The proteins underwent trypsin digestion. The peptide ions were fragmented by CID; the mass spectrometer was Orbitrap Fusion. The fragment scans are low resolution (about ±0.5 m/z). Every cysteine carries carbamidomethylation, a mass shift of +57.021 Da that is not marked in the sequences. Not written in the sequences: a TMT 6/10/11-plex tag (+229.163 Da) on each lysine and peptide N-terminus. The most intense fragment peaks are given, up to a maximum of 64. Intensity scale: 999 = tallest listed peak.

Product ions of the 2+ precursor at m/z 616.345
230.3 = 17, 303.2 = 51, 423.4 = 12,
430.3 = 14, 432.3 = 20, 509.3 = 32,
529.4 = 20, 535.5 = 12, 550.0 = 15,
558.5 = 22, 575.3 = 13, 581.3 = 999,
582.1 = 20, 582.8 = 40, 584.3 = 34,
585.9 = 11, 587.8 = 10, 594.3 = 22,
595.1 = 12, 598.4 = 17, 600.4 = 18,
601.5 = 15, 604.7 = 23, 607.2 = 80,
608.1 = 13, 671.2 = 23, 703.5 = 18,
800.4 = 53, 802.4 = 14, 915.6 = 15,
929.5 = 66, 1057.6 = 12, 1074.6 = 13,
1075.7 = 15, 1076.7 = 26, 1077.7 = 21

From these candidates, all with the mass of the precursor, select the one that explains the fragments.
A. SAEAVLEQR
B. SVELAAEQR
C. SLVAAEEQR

It's C: SLVAAEEQR. In terms of matched b and y ions, the counts are 6 for A, 6 for B and 12 for C.

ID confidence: 99%
Matched peaks:
y2	303.2
y3	432.3
b3	529.4
p-H2O++	607.2
b5	671.2
b6	800.4
b7	929.5